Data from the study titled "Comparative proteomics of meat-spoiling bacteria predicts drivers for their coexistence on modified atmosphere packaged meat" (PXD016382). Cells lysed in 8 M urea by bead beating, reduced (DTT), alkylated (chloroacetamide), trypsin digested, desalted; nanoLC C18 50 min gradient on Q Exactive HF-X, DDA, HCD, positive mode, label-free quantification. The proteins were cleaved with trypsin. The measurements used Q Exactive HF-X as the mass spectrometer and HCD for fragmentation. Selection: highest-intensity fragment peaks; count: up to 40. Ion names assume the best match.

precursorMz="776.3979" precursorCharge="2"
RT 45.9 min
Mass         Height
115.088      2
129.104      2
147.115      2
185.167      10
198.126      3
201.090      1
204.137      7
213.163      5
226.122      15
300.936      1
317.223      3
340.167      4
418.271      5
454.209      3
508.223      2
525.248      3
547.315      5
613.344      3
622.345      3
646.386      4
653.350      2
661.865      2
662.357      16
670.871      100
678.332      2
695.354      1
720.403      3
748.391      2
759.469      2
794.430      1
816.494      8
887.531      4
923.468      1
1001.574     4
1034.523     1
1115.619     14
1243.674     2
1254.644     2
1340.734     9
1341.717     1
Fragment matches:
y1 +K 147.115
y10 1034.523
b2 +AE 201.090
y1-H2O 129.104
Peptide call: AELGFTADSVNVSNK
Estimated confidence: 60%
Not ruled out: none in contention
Measured neutral mass: 1550.781 Da